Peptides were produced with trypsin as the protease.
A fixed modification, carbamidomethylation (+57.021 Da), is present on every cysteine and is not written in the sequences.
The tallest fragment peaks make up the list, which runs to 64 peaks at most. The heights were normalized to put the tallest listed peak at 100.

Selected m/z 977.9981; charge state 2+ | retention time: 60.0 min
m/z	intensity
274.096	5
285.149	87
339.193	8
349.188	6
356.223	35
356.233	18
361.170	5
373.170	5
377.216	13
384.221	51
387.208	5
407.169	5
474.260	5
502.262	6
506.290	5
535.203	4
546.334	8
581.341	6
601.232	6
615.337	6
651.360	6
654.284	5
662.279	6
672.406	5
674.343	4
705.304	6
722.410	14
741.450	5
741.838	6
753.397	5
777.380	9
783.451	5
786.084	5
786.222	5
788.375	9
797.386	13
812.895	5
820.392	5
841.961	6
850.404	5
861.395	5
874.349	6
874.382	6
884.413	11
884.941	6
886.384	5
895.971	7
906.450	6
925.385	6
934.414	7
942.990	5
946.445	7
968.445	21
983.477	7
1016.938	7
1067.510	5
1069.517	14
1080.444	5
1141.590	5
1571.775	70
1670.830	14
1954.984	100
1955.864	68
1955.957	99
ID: AVNVPVAAYSVSGEYAMVK, 0.90
PTMs: none
Formula: C88H139N21O27S
Theoretical neutral mass: 1953.9870 Da
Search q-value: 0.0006
Peak annotations:
377.216: y3
797.386: y7
884.413: y8
983.477: y9
1571.775: y15
1670.830: y16
285.149: b3
384.221: b4
722.410: b8
777.380: y15-H2O++
1141.590: b12-NH3
356.223: a4
1954.984: precursor
373.170: int. VSGE
502.262: int. PVAAY